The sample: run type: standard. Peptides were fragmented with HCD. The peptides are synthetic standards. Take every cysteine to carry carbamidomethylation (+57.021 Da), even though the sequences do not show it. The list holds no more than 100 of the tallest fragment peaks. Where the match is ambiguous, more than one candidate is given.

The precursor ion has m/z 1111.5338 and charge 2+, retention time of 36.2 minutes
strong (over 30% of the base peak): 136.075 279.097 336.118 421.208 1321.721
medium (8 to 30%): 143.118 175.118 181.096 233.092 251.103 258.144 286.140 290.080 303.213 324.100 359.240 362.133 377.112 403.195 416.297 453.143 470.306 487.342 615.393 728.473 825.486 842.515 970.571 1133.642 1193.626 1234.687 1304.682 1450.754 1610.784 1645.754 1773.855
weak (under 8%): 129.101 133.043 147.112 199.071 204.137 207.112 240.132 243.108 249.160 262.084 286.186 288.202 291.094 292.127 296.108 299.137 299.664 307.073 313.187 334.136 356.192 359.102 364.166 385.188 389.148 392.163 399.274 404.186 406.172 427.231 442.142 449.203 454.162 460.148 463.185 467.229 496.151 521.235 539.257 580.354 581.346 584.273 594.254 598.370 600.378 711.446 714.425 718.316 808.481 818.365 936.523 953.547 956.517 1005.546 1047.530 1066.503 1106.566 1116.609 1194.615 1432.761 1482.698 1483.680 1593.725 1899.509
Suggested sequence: YDGIYCESTYQNLQALRK (prob. 99%)
Chemical formula: C97H148N26O32S | Intensity explained: 69% | Bonds covered: 15 of 17
Annotation: 147.112 y(1) | 303.213 y(2) | 416.297 y(3) | 615.393 y(5) | 728.473 y(6) | 842.515 y(7) | 970.571 y(8) | 1133.642 y(9) | 1234.687 y(10) | 1321.721 y(11) | 1450.754 y(12) | 1610.784 y(13) | 1773.855 y(14) | 279.097 b(2) | 336.118 b(3) | 449.203 b(4) | 129.101 y(1)-H2O | 286.186 y(2)-NH3 | 399.274 y(3)-NH3 | 470.306 y(4)-NH3 | 598.370 y(5)-NH3 | 711.446 y(6)-NH3 | 825.486 y(7)-NH3 | 953.547 y(8)-NH3 | 1116.609 y(9)-NH3 | 1304.682 y(11)-NH3 | 1432.761 y(12)-H2O | 594.254 b(5)-H2O | 251.103 a(2) | 421.208 a(4) | 243.108 int QN | 262.084 int CE-CO | 286.140 int DGI | 290.080 int CE | 292.127 int YQ | 296.108 int YC-CO | 313.187 int LQA | 324.100 int YC | 356.192 int QNL | 359.102 int CES-H2O | 377.112 int CES | 406.172 int YQN | 427.231 int NLQA | 453.143 int YCE | 133.043 immonium C(cam) | 136.075 immonium Y